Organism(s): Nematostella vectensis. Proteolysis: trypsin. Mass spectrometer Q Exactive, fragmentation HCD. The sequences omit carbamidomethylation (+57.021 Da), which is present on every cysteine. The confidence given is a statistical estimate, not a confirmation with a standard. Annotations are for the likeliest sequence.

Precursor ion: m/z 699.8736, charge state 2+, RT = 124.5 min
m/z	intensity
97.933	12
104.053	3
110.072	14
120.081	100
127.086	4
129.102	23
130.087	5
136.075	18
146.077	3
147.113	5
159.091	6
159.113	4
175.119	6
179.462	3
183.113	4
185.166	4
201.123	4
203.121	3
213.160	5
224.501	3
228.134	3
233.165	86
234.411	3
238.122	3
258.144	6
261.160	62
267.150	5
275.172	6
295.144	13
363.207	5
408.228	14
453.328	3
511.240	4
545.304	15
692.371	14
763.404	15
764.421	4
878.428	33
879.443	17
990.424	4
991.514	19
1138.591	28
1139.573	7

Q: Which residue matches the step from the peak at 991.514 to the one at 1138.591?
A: The spacing comes out at 147.077. That corresponds to phenylalanine (F), residue mass 147.068.

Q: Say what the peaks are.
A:
imm F 120.081
y1-H2O 129.102
y1-NH3 130.087
y1 147.113
int(VQ) 228.134
a2 233.165
y2-NH3 258.144
b2 261.160
int(FF-CO) 267.150
y2 275.172
int(FF) 295.144
b3 408.228
y5 545.304
y6 692.371
y7 763.404
y8 878.428
y9 991.514
y10 1138.591

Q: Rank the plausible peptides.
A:
- IFFLDAFGNVQK | 99%

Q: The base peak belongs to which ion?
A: The ion imm F accounts for m/z 120.081: the immonium ion of phenylalanine.